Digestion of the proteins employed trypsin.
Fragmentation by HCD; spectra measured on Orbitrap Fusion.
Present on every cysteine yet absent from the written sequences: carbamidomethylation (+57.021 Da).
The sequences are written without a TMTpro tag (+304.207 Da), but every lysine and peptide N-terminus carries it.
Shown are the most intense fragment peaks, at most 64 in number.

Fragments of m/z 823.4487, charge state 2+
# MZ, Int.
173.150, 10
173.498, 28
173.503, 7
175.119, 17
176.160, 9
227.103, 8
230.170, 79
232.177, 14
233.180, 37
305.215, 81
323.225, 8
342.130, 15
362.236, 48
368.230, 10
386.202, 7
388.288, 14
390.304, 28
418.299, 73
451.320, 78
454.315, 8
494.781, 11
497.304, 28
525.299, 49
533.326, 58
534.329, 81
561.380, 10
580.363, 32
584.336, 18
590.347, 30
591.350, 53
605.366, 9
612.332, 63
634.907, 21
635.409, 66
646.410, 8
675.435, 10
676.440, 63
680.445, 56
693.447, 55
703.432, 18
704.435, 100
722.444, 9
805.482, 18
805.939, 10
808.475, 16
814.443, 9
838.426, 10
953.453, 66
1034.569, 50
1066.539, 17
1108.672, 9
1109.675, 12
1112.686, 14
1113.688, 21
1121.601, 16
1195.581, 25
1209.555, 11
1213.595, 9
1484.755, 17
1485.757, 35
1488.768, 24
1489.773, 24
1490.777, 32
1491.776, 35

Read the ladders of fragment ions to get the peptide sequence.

Precursor neutral mass is 1644.883 Da (m/z 823.4487, charge state 2+).

y series | from C-terminus | start H2O + H+ (19.018):
y1 451.320: +432.302 = K(+304.21)
y2 580.363: +129.043 = E
y3 693.447: +113.084 = L/I
y4 808.475: +115.028 = D
y6 1034.569: +226.094 = a mass that would fit E + P
y7 1121.601: +87.032 = S
Delta mass, final y ion to intact peptide (MH+): 524.29 = a mass that would fit G + Y, after taking off the terminal +304.21

Take a proton (1.007) as the start and read the b series from the N-terminus:
b1 362.236: +361.229 = G with the terminal +304.21
b2 525.299: +163.063 = Y
b3 612.332: +87.033 = S
b5 838.426: +226.094 = a mass that would fit E + P
b6 953.453: +115.027 = D
b7 1066.539: +113.086 = L/I
b8 1195.581: +129.042 = E
Taking water and the last b ion from MH+ leaves 432.30 = K(+304.21)

From these steps alone: GYS(226.094 Da)DLEK. I and L are not distinguished.

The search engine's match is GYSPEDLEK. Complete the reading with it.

PE weighs 226.095, for the gap of 226.094.
Its calculated mass is 1644.886 Da, and the precursor gives 1644.883.

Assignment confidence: 99%
Assigned peaks:
305.215  whole tag
342.130  internal-PED
362.236  b1
451.320  y1
497.304  a2
525.299  b2
580.363  y2
584.336  a3
612.332  b3
675.435  y3-H2O
693.447  y3
808.475  y4
814.443  precursor-H2O^2
838.426  b5
953.453  b6
1034.569  y6
1066.539  b7
1121.601  y7
1195.581  b8